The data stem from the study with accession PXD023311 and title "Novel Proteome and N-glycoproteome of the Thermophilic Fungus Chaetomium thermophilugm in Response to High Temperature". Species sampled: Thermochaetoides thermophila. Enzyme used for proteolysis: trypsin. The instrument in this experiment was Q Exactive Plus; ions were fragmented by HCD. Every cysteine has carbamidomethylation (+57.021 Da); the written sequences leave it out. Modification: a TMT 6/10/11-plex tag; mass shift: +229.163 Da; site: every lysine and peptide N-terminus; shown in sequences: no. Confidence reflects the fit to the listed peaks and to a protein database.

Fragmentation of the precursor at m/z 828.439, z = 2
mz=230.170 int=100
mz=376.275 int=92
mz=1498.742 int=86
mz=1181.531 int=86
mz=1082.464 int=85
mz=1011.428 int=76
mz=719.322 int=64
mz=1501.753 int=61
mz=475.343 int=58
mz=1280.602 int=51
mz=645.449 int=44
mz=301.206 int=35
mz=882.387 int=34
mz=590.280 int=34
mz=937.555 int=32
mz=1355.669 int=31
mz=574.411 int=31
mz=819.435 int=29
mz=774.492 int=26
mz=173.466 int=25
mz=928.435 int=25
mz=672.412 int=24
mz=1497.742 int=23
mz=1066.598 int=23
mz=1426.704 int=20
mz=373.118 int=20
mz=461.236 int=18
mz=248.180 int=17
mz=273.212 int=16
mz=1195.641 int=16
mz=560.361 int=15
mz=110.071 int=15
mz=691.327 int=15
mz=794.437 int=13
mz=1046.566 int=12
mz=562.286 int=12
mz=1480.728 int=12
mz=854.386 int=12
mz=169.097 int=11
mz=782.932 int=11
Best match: ACEEYEAVVK
Assignment confidence: 0.99
Modified residues: only the fixed ones
Matched intensity: 72%
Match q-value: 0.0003
Protein: Putative hmp1 protein (CTHT_0051240, G0SDC0)
Residues: 102-111
Organism: Chaetomium thermophilum
Measured neutral mass: 1654.863 Da
Residues the ladder does not order: none
Peaks accounted for: 230.170 = whole tag | 273.212 = a(1) | 301.206 = b(1) | 376.275 = y(1) | 461.236 = b(2) | 475.343 = y(2) | 562.286 = a(3) | 574.411 = y(3) | 590.280 = b(3) | 645.449 = y(4) | 691.327 = a(4) | 719.322 = b(4) | 774.492 = y(5) | 819.435 = parent-H2O++ | 854.386 = a(5) | 882.387 = b(5) | 937.555 = y(6) | 1011.428 = b(6) | 1066.598 = y(7) | 1082.464 = b(7) | 1181.531 = b(8) | 1195.641 = y(8) | 1280.602 = b(9) | 1355.669 = y(9)